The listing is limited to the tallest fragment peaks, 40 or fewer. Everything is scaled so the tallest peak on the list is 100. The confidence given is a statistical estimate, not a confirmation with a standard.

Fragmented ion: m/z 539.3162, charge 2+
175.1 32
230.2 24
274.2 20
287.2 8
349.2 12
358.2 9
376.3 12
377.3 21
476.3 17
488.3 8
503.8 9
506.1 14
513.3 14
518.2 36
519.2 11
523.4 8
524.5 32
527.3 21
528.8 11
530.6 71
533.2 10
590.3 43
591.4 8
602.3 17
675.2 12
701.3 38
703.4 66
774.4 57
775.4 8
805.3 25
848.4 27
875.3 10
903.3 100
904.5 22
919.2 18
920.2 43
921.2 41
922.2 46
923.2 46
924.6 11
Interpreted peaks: 175.1 y1; 488.3 y4; 602.3 y5; 701.3 y6; 377.3 b1; 476.3 b2; 590.3 b3; 703.4 b4; 774.4 b5; 903.3 b6; 287.2 y2-NH3; 358.2 y3-NH3; 349.2 a1; 530.6 p-H2O^2; 591.4 b3 13C; 775.4 b5 13C
Proposed sequence: (tmt)-FVNIAER
Chance of being right: 99%
Theoretical neutral mass: 1076.6181 Da | Precursor mass error: -0.3 ppm | Explained intensity: 50% | Cleavages seen: 6 of 6 | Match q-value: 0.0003 | Source protein: Lysine-specific demethylase 4A (KDM4A, O75164) | Organism: Homo sapiens | Neutral mass: 1076.618 Da | Residues the ladder does not order: none

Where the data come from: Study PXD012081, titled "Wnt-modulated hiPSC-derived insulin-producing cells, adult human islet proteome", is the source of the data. The specimen is from Homo sapiens. Sample conditions: run type: fraction series; material: hiPSC-derived pancreatic endocrine cells and adult pancreatic islets (mixed in TMT pool); extract: basic pH reversed-phase peptide fraction. Cleaved with trypsin. Instrument: Orbitrap Fusion; fragmentation: CID. Expect fragment mass errors of up to 0.5 m/z.